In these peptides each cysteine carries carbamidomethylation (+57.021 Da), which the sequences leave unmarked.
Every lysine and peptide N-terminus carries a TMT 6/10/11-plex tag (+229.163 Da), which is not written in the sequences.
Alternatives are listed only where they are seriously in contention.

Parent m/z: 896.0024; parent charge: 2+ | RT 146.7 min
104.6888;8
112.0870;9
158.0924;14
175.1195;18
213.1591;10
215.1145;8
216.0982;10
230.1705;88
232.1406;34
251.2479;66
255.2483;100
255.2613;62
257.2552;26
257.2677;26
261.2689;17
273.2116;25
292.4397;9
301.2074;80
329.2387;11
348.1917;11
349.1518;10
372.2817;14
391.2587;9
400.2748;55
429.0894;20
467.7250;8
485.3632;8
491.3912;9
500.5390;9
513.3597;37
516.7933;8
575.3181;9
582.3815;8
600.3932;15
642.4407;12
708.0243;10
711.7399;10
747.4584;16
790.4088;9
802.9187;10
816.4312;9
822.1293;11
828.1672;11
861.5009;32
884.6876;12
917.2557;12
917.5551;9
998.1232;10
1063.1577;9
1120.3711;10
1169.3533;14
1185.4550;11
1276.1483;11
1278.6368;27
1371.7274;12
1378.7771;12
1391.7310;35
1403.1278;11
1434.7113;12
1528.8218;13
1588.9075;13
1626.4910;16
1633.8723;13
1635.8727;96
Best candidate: AVLSFNISQLGAEGR (0.99)
Modified residues: only the fixed ones
Formula: C76[13C]4H132N21[15N]O24
Calculated monoisotopic mass: 1789.9889 Da
Mass error: +0.7 ppm
Bond coverage: 8 of 14
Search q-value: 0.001
Observed mass: 1789.990 Da
Order not shown by the fragments: I7-E13
Fragment annotation: 230.1705: whole tag; 301.2074: b1; 400.2748: b2; 513.3597: b3; 1391.7310: y13; 232.1406: y2; 861.5009: b6; 1278.6368: y12; 273.2116: a1; 175.1195: y1; 747.4584: b5; 600.3932: b4; 372.2817: a2; 158.0924: y1-NH3; 348.1917: internal LSF; 349.1518: internal SFN; 112.0870: imm R-NH3; 485.3632: a3; 582.3815: b4-H2O; 215.1145: y2-NH3

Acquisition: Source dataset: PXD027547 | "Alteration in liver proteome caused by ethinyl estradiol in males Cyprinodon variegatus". This sample is of Cyprinodon variegatus origin. enzyme=trypsin. The mass spectrometer was LTQ Orbitrap Elite.